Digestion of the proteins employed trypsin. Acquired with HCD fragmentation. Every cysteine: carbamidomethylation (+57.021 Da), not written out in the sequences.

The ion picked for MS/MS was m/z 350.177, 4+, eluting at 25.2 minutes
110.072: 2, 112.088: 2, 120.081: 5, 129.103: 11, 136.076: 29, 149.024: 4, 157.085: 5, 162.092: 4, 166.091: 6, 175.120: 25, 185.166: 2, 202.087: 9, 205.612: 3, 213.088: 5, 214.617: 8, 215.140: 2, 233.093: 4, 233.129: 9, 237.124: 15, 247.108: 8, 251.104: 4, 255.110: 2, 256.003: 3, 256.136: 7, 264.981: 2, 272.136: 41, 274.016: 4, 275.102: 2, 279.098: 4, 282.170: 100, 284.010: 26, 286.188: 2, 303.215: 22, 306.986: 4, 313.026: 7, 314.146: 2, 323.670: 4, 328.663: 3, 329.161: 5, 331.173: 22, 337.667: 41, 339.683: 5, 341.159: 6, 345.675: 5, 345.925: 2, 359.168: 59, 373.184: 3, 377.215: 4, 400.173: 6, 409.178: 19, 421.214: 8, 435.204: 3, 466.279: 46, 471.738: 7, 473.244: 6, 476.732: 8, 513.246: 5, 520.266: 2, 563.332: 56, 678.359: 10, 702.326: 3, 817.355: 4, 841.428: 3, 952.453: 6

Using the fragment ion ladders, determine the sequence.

Neutral precursor mass: 1396.679 Da, from m/z 350.177 at charge 4+.

From the C-terminus, the y series, with water plus one proton (19.018) as its origin:
y1 175.120: +156.102 = R
y2 303.215: +128.095 = K
y3 466.279: +163.064 = Y
y4 563.332: +97.053 = P
y5 678.359: +115.027 = D
y6 841.428: +163.069 = Y
Mass difference, last y ion to MH+: 556.26 = residues left unassigned

Reading the b ions from the N-terminus, with a proton (1.007) as the start:
b2 272.136: +271.129 = a gap that could be D + R
b3 359.168: +87.032 = S

The complement of y 841.428 lies 198.10 from b 359.168: a gap that could be P + T

That gives {271.129}S{198.10}YDPYKR; these steps do not settle the rest.

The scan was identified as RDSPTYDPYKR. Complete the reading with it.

RD accounts for the 271.129 gap (calc. 271.128).
PT accounts for the 198.10 gap (calc. 198.100).
The whole peptide comes to 1396.674 Da, against 1396.679 measured.

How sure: 99%
Fragment annotation:
112.09	immonium R-NH3
136.08	immonium Y
175.12	y(1)
213.09	internal DP
251.10	internal YD-CO
255.11	b(2)-NH3
272.14	b(2)
279.10	internal YD
282.17	y(4)++
286.19	y(2)-NH3
303.22	y(2)
331.17	a(3)
339.68	y(5)++
341.16	b(3)-H2O
345.68	prec-H2O++++
345.93	prec-H2O++++ 13C
359.17	b(3)
409.18	b(7)-H2O++
421.21	y(6)++
466.28	y(3)
471.74	y(7)++
520.27	y(8)++
563.33	y(4)
678.36	y(5)
702.33	b(6)-H2O
817.36	b(7)-H2O
841.43	y(6)